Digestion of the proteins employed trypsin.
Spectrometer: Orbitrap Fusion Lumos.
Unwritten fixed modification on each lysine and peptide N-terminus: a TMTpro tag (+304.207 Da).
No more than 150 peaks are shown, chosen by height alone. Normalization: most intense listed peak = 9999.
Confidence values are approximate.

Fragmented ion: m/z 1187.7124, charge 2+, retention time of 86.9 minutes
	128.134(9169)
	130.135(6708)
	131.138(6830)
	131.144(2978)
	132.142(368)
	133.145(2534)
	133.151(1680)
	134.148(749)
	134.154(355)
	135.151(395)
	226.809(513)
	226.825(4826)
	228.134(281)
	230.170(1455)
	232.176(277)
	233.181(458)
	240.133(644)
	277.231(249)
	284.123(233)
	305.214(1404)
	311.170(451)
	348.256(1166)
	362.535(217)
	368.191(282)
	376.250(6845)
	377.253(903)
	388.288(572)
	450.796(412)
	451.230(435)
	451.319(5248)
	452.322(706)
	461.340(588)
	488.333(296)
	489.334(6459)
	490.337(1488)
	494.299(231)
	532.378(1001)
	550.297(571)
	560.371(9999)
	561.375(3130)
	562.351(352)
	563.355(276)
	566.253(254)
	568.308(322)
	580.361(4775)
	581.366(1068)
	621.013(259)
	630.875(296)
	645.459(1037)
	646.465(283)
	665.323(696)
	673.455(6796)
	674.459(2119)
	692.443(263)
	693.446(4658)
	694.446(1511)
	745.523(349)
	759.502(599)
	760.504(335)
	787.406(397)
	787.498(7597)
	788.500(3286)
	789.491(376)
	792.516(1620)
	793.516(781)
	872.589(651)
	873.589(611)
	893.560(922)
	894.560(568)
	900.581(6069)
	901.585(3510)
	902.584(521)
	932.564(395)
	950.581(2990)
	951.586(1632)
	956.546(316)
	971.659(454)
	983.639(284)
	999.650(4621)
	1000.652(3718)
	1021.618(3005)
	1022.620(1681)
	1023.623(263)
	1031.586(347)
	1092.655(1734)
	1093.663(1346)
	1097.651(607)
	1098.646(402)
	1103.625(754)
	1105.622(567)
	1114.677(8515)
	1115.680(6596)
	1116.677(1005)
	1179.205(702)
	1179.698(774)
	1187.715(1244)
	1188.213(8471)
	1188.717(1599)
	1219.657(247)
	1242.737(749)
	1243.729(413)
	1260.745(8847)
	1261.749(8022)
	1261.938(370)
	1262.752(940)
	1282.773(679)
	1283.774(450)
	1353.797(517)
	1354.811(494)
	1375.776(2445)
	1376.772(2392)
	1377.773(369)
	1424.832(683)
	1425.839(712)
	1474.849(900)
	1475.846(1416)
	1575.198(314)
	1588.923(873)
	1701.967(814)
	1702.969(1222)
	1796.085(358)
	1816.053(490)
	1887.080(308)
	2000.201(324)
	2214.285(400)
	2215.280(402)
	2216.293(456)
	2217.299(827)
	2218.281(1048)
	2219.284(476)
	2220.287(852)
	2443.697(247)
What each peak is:
* 451.319 = y(1) +K
* 580.361 = y(2) +E
* 693.446 = y(3) +I
* 792.516 = y(4) +V
* 893.560 = y(5) +T
* 950.581 = y(6) +G
* 1021.618 = y(7) +A
* 1092.655 = y(8) +A
* 1260.745 = y(10) +PA
* 630.875 = y(10)++
* 1375.776 = y(11) +D
* 1474.849 = y(12) +V
* 1701.967 = y(14) +NL
* 376.250 = b(1) +A
* 489.334 = b(2) +L
* 560.371 = b(3) +A
* 673.455 = b(4) +I
* 787.498 = b(5) +N
* 900.581 = b(6) +L
* 999.650 = b(7) +V
* 1114.677 = b(8) +D
* 1282.773 = b(10) +PA
* 1353.797 = b(11) +A
* 1424.832 = b(12) +A
* 562.351 = y(2)-H2O
* 932.564 = y(6)-H2O
* 1242.737 = y(10)-H2O
* 1097.651 = b(8)-NH3
* 348.256 = a(1)
* 461.340 = a(2)
* 532.378 = a(3)
* 645.459 = a(4)
* 759.502 = a(5)
* 872.589 = a(6)
* 971.659 = a(7)
* 1179.205 = precursor-NH3++
* 1187.715 = precursor++
* 228.134 = internal-IN
* 240.133 = internal-PAA
* 284.123 = internal-DPA
* 311.170 = internal-PAAA
* 368.191 = internal-PAAAG
* 305.214 = tag ion
* 128.134 = reporter ion
* 130.135 = reporter ion
* 131.138 = reporter ion
* 131.144 = reporter ion
* 132.142 = reporter ion
* 133.145 = reporter ion
* 133.151 = reporter ion
* 134.148 = reporter ion
* 134.154 = reporter ion
* 135.151 = reporter ion
* 377.253 = b(1) M+1
* 452.322 = y(1) M+1
* 490.337 = b(2) M+1
* 561.375 = b(3) M+1
* 581.366 = y(2) M+1
* 646.465 = a(4) M+1
* 674.459 = b(4) M+1
* 694.446 = y(3) M+1
* 760.504 = a(5) M+1
* 788.500 = b(5) M+1
* 793.516 = y(4) M+1
* 873.589 = a(6) M+1
* 894.560 = y(5) M+1
* 901.585 = b(6) M+1
* 902.584 = b(6) M+2
* 951.586 = y(6) M+1
* 1000.652 = b(7) M+1
* 1022.620 = y(7) M+1
* 1023.623 = y(7) M+2
* 1093.663 = y(8) M+1
* 1098.646 = b(8)-NH3 M+1
* 1115.680 = b(8) M+1
* 1116.677 = b(8) M+2
* 1179.698 = precursor-NH3++ M+1
* 1243.729 = y(10)-H2O M+1
* 1261.749 = y(10) M+1
* 1262.752 = y(10) M+2
* 1283.774 = b(10) M+1
* 1354.811 = b(11) M+1
* 1376.772 = y(11) M+1
* 1377.773 = y(11) M+2
* 1425.839 = b(12) M+1
* 1475.846 = y(12) M+1
* 1702.969 = y(14) M+1
Leading candidate: ALAINLVDPAAAGTVIEK (0.99)
Modifications: only the fixed ones
Molecular formula: C95[13C]14H186N22[15N]4O31
Calculated mass: 2373.4128 Da
Explained intensity: 85%
Bond coverage: 16 of 17
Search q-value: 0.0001
Precursor neutral mass: 2373.410 Da